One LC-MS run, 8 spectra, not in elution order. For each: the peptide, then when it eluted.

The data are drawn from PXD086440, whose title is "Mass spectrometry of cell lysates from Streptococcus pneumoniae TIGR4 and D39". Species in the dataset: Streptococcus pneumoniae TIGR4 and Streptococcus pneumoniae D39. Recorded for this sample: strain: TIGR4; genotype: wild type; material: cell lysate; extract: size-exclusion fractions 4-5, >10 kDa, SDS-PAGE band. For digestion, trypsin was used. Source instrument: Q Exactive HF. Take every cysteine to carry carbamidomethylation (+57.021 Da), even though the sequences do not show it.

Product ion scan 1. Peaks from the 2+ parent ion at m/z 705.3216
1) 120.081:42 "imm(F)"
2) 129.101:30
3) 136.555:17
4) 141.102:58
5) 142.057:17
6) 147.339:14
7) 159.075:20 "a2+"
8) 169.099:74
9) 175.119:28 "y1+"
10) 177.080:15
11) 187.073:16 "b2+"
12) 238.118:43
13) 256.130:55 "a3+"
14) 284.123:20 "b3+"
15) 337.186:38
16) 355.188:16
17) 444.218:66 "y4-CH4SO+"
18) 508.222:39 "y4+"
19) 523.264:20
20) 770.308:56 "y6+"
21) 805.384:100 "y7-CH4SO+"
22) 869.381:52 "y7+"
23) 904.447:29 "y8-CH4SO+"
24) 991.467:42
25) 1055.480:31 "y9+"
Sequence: ADPASVVFDGM[Oxidation]ER - 99%
tR = 57.5 min

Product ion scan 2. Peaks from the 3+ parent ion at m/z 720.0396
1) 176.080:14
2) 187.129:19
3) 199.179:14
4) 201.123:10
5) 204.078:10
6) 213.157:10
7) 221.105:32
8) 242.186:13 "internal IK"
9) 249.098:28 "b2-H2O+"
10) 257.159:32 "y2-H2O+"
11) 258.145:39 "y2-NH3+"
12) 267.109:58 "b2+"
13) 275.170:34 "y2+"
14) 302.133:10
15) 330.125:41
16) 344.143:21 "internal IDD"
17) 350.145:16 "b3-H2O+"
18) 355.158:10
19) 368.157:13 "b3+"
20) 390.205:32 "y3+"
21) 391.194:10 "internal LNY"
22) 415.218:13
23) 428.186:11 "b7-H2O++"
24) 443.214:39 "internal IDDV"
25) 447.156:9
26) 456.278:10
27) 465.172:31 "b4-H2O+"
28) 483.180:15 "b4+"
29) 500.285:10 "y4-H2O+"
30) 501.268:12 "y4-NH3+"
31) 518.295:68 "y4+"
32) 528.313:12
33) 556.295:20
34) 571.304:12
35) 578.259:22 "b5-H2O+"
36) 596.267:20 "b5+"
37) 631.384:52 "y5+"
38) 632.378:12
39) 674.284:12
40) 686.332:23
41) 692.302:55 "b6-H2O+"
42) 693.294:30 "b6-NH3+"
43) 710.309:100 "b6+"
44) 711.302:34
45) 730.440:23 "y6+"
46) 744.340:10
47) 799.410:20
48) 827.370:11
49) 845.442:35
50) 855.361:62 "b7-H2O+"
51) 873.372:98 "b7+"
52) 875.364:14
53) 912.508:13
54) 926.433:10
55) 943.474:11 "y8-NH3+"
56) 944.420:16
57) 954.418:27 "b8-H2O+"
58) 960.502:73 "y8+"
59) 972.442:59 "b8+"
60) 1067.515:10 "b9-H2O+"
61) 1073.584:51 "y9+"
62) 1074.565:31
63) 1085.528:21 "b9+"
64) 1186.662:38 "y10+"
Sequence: EHTDLNYVLIDDVIKDQK - 99%
tR = 77.6 min

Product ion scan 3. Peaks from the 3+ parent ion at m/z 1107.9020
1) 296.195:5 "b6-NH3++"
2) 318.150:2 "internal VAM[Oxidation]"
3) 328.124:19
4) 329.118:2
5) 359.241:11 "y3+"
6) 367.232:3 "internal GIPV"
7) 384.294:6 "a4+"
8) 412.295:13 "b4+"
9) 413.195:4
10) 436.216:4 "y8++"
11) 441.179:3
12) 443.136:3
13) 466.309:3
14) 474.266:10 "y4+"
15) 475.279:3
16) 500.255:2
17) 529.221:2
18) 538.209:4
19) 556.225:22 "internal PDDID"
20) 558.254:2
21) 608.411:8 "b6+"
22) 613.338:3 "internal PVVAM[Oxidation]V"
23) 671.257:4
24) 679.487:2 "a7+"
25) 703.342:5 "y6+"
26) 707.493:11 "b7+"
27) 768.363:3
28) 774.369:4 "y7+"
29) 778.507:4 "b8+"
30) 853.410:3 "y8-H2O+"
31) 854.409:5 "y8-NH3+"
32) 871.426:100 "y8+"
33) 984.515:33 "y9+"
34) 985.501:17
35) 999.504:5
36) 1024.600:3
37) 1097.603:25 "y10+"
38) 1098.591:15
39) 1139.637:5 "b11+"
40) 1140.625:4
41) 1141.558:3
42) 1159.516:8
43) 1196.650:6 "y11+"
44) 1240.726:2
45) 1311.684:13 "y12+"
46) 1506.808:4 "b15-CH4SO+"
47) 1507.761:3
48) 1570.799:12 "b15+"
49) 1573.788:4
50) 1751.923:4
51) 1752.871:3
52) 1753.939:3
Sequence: KLGIPVVAM[Oxidation]VDTNTDPDDIDVIIPANDDAIR - 99%
tR = 82.1 min

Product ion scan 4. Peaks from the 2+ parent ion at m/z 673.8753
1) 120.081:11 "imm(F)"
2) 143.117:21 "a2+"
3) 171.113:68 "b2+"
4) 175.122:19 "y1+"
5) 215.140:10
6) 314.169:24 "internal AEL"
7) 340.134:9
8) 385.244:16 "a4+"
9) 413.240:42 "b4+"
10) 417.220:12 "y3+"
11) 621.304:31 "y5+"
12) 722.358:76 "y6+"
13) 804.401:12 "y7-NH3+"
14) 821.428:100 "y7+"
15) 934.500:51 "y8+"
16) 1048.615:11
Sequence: VAELIVTGFNQR - 99%
tR = 67.2 min

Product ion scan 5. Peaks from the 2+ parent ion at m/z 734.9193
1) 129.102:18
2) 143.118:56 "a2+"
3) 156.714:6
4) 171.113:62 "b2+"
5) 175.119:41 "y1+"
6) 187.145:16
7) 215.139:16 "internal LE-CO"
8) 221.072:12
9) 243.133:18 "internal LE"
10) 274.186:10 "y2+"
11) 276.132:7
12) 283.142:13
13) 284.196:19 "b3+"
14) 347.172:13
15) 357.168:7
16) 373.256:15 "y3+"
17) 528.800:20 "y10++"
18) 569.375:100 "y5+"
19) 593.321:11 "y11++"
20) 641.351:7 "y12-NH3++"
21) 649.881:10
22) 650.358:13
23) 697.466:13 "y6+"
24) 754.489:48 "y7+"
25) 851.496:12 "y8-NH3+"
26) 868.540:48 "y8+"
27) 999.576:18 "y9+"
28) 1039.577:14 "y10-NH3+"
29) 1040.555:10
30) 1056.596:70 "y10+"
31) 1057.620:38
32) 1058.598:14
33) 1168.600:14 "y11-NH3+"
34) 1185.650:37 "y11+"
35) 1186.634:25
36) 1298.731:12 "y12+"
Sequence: AVLEGMNGKPVVVR - 99%
tR = 54.3 min

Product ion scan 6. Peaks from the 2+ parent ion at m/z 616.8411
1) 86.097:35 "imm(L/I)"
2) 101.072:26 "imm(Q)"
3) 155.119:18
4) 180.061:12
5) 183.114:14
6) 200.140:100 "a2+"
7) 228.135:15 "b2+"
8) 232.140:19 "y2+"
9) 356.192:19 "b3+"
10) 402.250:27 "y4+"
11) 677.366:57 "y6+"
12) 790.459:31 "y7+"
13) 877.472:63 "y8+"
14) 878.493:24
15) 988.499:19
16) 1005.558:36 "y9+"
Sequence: NLQSLFQGLGR - 99%
tR = 79.4 min

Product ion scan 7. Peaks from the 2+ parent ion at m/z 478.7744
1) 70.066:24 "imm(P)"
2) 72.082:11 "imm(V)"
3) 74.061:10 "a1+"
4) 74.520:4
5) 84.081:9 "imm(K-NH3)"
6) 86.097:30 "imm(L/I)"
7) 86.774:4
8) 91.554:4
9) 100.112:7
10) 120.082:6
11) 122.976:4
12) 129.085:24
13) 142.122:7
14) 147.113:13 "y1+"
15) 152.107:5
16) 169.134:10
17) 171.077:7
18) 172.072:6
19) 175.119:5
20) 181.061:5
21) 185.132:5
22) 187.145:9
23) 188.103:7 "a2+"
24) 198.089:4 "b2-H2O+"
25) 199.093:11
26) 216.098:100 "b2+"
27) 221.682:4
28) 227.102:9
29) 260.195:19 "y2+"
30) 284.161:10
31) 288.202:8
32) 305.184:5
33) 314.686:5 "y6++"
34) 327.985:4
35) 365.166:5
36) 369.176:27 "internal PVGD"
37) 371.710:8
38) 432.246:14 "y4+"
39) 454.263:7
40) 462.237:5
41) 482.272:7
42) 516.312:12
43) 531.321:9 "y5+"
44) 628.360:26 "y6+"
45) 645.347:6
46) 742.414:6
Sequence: TNIPVGDLK - 99%
tR = 24.4 min

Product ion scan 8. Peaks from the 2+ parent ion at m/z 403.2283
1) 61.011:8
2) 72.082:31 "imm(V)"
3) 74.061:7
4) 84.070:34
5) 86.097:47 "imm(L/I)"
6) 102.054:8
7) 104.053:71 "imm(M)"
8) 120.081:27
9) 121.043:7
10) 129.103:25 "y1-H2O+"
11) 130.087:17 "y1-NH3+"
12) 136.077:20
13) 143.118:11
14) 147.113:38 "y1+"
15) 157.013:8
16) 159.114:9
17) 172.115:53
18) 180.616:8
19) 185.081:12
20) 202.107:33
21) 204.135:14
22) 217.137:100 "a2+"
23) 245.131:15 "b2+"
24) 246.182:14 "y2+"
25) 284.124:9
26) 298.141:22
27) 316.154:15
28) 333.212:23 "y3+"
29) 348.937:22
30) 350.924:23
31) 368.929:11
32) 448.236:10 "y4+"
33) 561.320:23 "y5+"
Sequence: MLIDSVK - 99%
tR = 47.8 min